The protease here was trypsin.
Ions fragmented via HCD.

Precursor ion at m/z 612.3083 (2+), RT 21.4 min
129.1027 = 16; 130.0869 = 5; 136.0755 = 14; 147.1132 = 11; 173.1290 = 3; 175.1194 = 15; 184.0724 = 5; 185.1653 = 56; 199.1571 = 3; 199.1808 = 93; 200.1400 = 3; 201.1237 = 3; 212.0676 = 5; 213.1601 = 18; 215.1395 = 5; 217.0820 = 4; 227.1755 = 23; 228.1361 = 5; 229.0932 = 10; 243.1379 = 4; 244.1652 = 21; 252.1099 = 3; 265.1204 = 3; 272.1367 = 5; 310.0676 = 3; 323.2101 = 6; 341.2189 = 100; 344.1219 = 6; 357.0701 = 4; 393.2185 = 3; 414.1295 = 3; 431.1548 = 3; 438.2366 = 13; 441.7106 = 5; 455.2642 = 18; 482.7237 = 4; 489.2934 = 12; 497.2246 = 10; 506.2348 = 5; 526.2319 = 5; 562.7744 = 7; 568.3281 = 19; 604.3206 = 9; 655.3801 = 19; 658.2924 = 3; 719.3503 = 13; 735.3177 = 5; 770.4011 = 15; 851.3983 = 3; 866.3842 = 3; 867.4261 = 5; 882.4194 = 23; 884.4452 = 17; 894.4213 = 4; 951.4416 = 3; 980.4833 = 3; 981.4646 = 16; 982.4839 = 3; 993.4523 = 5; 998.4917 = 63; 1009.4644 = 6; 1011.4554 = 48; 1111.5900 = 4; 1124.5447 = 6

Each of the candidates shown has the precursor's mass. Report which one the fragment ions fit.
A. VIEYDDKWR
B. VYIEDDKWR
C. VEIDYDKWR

A. Matches (b and y ions) = 12 for A, 7 for B and 8 for C.

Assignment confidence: secure
Peak annotations: 175.12 -> y1 | 489.29 -> y3 | 604.32 -> y4 | 719.35 -> y5 | 882.42 -> y6 | 441.71 -> y6(2+) | 1011.46 -> y7 | 506.23 -> y7(2+) | 1124.54 -> y8 | 562.77 -> y8(2+) | 213.16 -> b2 | 735.32 -> b6 | 993.45 -> y7-H2O | 497.22 -> y7-H2O(2+) | 185.17 -> a2 | 136.08 -> imm. Y
Likely co-fragmented peptide: LINNDSINPPK (2+, m/z 612.84): 147.11 -> y1 | 227.18 -> b2 | 244.17 -> y2 | 341.22 -> b3 | 455.26 -> b4 | 655.38 -> y6 | 884.45 -> b8 | 998.49 -> y9